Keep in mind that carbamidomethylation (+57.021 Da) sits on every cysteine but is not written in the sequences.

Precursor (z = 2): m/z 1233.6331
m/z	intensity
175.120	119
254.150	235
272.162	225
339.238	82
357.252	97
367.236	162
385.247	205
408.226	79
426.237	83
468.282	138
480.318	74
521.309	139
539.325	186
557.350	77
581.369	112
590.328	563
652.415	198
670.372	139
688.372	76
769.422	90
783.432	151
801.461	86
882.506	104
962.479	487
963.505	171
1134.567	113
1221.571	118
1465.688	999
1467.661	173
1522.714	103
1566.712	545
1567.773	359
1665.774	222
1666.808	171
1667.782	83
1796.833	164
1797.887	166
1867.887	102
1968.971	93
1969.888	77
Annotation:
  175.12 y1
  590.33 y6
  962.48 y10
  1221.57 y13
  1465.69 y15
  1566.71 y16
  1796.83 y18
  1867.89 y19
  1968.97 y20
  272.16 b3
  385.25 b4
  801.46 b8
  254.15 b3-H2O
  367.24 b4-H2O
  480.32 b5-H2O
  581.37 b6-H2O
  652.42 b7-H2O
  783.43 b8-H2O
  882.51 b9-H2O
  357.25 a4
Plausible peptides:
* LGTLLTAMVTPFSGDGSLDTATAAR - 0.99
Modifications: none | Chemical formula: C106H176N28O37S | Calculated monoisotopic mass: 2465.2472 Da | Precursor error: +1.8 ppm | Explained intensity: 64% | Bonds covered: 12 of 24 | Protein: 4-hydroxy-tetrahydrodipicolinate synthase (dapA, P9WP25) | Measured neutral mass: 2465.252 Da

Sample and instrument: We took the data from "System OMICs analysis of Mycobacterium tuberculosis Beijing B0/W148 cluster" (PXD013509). The analysed material came from Mycobacterium tuberculosis. The protease here was trypsin. Acquired on Q Exactive.